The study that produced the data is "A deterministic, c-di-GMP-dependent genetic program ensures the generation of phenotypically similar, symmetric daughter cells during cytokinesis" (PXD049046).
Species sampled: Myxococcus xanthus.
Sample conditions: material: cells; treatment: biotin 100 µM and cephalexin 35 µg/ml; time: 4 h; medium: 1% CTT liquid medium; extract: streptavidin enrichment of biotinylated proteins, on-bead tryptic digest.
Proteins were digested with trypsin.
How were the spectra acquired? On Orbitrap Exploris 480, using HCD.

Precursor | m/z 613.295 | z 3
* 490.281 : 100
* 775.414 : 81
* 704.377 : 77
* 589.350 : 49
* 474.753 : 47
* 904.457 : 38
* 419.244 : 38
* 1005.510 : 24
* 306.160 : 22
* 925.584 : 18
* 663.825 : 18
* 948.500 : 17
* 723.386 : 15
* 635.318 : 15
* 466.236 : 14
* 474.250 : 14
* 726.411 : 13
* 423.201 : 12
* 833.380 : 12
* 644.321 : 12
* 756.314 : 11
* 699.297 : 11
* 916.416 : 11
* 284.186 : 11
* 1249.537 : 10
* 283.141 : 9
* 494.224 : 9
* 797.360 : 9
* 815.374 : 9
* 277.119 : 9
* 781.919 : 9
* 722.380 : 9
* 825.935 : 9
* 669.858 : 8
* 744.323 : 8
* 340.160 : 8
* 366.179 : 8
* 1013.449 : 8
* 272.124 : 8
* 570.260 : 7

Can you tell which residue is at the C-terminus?
R, arginine.

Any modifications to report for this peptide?
No, there is none to report.

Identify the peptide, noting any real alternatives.
TSTGFGPGGATEADVALMR - very strong, 99%

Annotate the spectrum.
272.12 is b3-H2O, 283.14 is PGGA internal, 306.16 is y2, 419.24 is y3, 490.28 is y4, 494.22 is b5, 589.35 is y5, 635.32 is y13-H2O 2+, 644.32 is y13 2+, 663.83 is y14-H2O 2+, 704.38 is y6, 775.41 is y7, 815.37 is b10-H2O, 833.38 is b10, 904.46 is y8, 916.42 is b11-H2O, 1005.51 is y9, 1249.54 is b14